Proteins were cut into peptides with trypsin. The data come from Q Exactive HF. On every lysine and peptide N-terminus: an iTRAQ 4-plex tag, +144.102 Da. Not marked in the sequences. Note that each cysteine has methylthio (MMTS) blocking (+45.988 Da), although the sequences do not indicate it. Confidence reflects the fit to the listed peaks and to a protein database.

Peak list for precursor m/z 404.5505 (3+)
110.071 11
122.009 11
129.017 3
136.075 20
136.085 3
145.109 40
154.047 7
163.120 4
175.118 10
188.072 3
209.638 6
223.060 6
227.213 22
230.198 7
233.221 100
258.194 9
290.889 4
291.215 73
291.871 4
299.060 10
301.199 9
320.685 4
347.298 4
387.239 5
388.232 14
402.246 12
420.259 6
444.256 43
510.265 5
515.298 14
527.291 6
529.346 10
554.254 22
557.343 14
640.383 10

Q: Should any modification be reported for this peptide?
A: None.

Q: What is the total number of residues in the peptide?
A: It contains 8 residues.

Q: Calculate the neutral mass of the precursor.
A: Taking the proton mass 1.00728 off the m/z and then multiplying by 3 gives 1210.630 Da.

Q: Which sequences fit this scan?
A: LEGITCNK [98%]

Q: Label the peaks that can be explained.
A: 291.22: y1, 554.25: y3, 258.19: b1, 387.24: b2, 444.26: b3, 557.34: b4, 388.23: y2-NH3, 640.38: b5-H2O, 230.20: a1, 529.35: a4, 145.11: tag ion

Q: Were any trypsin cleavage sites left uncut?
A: Count: 0.

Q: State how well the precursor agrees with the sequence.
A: Theory gives m/z 404.5504; the error is then +0.3 ppm.

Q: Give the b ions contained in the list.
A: b1, b2, b3 and b4.

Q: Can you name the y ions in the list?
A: y1 and y3.